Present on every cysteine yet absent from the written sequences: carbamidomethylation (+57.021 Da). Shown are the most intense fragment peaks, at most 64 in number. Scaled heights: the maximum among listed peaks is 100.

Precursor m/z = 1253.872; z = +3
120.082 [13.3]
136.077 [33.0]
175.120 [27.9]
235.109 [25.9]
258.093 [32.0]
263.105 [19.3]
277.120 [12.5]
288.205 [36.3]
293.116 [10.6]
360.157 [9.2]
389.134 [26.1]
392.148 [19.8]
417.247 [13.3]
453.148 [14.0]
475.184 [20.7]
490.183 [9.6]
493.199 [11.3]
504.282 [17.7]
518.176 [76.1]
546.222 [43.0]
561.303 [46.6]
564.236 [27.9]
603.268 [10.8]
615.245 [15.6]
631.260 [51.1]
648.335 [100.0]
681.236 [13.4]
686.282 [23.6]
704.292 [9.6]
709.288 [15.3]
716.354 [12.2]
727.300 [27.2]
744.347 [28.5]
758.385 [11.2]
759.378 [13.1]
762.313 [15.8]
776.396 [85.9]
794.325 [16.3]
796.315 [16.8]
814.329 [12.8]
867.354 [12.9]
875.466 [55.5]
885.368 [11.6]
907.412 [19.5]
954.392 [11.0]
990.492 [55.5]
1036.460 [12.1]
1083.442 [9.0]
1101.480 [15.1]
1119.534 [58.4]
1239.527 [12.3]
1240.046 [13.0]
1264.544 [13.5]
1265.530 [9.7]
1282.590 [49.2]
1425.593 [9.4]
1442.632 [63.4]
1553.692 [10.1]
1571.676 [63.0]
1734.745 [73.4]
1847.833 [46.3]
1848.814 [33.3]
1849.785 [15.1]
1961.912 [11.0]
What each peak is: [(175.120, "y1 +R"), (288.205, "y2 +I"), (417.247, "y3 +E"), (504.282, "y4 +S"), (561.303, "y5 +G"), (648.335, "y6 +S"), (776.396, "y7 +Q"), (875.466, "y8 +V"), (990.492, "y9 +D"), (1119.534, "y10 +E"), (1282.590, "y11 +Y"), (1442.632, "y12 +C"), (1571.676, "y13 +E"), (1734.745, "y14 +Y"), (1847.833, "y15 +L"), (263.105, "b2 +DF"), (392.148, "b3 +E"), (493.199, "b4 +T"), (564.236, "b5 +A"), (727.300, "b6 +Y"), (814.329, "b7 +S"), (885.368, "b8 +A"), (758.385, "y7-H2O"), (1425.593, "y12-NH3"), (475.184, "b4-H2O"), (546.222, "b5-H2O"), (709.288, "b6-H2O"), (796.315, "b7-H2O"), (867.354, "b8-H2O"), (954.392, "b9-H2O"), (235.109, "a2"), (258.093, "int(PC)"), (277.120, "int(FE)"), (293.116, "int(YE)"), (360.157, "int(QSGS)"), (389.134, "int(PCM)"), (453.148, "int(YEC)"), (518.176, "int(PCME)"), (631.260, "int(PCMEI)"), (744.347, "int(PCMEIL)"), (120.082, "imm. F"), (136.077, "imm. Y")]
Peptide call: DFETAYSASFYPCMEILYECYEDVQSGSEIR - near certain, 99%
Calculated monoisotopic mass: 3758.5739 Da | Intensity explained: 82% | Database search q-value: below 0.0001 | Protein: Ketol-acid reductoisomerase, chloroplastic (At3g58610, Q05758) | Organism: Arabidopsis thaliana

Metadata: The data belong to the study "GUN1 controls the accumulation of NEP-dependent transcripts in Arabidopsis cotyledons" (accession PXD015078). Sample species: Arabidopsis thaliana. Experimental condition: strain: Col-0; genotype: wild type; material: seedlings (cotyledons); treatment: lincomycin; time: 6 days after sowing; extract: soluble protein fraction. The digesting enzyme was trypsin. Recorded on Q Exactive.